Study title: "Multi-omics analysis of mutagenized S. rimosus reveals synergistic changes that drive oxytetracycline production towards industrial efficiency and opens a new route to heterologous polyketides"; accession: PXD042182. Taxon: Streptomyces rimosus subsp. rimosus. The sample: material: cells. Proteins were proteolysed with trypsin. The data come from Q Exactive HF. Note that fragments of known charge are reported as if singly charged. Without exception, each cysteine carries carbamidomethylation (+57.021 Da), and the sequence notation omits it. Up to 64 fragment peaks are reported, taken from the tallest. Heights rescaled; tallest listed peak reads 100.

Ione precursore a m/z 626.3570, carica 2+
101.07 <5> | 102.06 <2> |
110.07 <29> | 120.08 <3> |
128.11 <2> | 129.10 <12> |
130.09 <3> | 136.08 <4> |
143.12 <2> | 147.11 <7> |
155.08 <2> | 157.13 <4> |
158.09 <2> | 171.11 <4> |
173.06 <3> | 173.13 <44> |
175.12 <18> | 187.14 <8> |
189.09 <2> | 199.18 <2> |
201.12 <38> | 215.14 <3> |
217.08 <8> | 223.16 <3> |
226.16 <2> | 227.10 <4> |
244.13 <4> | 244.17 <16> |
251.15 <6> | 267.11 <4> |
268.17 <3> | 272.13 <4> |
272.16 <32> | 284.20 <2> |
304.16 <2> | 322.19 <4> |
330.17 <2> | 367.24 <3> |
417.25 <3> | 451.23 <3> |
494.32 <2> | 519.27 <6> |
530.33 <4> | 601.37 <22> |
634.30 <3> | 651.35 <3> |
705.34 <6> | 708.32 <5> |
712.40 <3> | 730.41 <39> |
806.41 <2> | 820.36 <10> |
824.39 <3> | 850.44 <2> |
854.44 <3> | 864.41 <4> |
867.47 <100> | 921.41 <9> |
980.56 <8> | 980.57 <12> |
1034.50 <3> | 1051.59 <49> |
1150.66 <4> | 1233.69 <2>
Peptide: TVALHEALLER
Probability: 99%
Molecular formula: C55H94N16O17 | Precursor mass error: +0.9 ppm | Intensity explained: 75% | From protein: Mycothiol S-conjugate amidase (mca2, A0ABY3YZN6) | Protein's organism: Streptomyces rimosus
Assignments: 102.06 (imm(E)); 110.07 (imm(H)); 143.12 (VA-CO internal); 158.09 (y1-NH3); 171.11 (VA internal); 173.13 (a2); 175.12 (y1); 201.12 (b2); 223.16 (LH-CO internal); 244.17 (a3); 251.15 (LH internal); 267.11 (HE internal); 272.16 (b3); 284.20 (VAL internal); 304.16 (y2); 322.19 (ALH internal); 367.24 (b4-H2O); 417.25 (y3); 451.23 (ALHE internal); 530.33 (y4); 601.37 (y5); 651.35 (b6); 712.40 (y6-H2O); 730.41 (y6); 850.44 (y7-NH3); 867.47 (y7); 980.56 (y8); 1051.59 (y9); 1150.66 (y10)